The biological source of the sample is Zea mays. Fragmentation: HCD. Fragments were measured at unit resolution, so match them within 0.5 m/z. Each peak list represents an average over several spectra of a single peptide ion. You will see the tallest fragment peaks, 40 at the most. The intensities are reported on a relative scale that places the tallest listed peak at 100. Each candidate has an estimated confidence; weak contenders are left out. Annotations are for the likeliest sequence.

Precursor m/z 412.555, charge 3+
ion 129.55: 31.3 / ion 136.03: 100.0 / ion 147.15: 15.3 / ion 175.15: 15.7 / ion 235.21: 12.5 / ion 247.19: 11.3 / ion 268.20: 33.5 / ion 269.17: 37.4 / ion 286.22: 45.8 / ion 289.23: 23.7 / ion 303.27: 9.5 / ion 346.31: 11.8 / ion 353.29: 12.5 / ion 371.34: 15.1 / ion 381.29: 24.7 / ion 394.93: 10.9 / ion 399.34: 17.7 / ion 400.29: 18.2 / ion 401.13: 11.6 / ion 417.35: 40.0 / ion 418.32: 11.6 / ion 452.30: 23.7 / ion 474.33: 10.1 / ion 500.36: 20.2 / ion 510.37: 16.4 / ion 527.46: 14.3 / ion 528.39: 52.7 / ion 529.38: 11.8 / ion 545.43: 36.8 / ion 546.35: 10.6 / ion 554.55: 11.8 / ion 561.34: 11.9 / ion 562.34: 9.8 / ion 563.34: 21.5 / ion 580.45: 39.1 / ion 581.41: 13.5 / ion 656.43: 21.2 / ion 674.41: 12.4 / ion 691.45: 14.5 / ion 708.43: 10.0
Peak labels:
mz,ion
136.03,imm Y
147.15,y(1)
268.20,b(2)-H2O
269.17,b(2)-NH3
286.22,b(2)
303.27,y(2)
371.34,a(3)
381.29,b(3)-H2O
399.34,b(3)
400.29,y(3)-NH3
417.35,y(3)
418.32,y(3) 13C
510.37,b(4)-H2O
528.39,b(4)
529.38,b(4) 13C
545.43,b(8) 2+
563.34,y(4)-NH3
580.45,y(4)
581.41,y(4) 13C
656.43,b(5)
691.45,y(5)-NH3
708.43,y(5)
Interpretation: ERIEQYNRK (0.99)
PTMs: none | Formula: C52H86N18O17 | Intensity explained: 70% | Backbone bonds with an ion: 7 of 8 | Protein: ATP synthase subunit alpha, chloroplastic (atpA, P05022) | Taxon: Zea mays